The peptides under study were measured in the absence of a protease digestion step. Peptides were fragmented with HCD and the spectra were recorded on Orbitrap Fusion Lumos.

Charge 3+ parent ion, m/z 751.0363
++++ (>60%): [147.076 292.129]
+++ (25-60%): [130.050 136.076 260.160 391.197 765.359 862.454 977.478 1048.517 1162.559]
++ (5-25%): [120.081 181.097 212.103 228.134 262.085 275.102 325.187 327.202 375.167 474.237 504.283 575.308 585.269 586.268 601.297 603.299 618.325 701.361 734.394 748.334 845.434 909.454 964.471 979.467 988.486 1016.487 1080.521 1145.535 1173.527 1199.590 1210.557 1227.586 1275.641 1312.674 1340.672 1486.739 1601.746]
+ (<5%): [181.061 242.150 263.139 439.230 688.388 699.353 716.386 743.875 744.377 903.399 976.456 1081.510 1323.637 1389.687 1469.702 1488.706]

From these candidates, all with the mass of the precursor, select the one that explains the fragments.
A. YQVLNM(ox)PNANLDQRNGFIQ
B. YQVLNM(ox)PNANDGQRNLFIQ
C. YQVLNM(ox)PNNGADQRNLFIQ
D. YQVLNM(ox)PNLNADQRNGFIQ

D fits best.

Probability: 99%
Interpreted peaks:
  147.08 y1
  292.13 b2
  130.05 y1-NH3
  1162.56 y10
  391.20 b3
  136.08 imm(Y)
  260.16 y2
  862.45 y7
  977.48 y8
  765.36 b6
  1048.52 y9
  212.10 PN internal
  120.08 imm(F)
  618.33 b5
  262.09 NM(ox) internal
  1486.74 y13
  734.39 y6
  601.30 b5-NH3
  1275.64 y11
  504.28 b4
  228.13 QV internal
  1145.54 y10-NH3
  275.10 b2-NH3
  748.33 b6-NH3
  327.20 VLN internal
  474.24 VLNM(ox) internal
  845.43 y7-NH3
  701.36 b6-CH4SO
  375.17 LNM(ox) internal
  325.19 PNL internal
  242.15 y2-H2O
  1389.69 y12
  744.38 y13++ iso1
  1469.70 y13-NH3
  976.46 b8
  439.23 PNLN internal
  743.88 y13++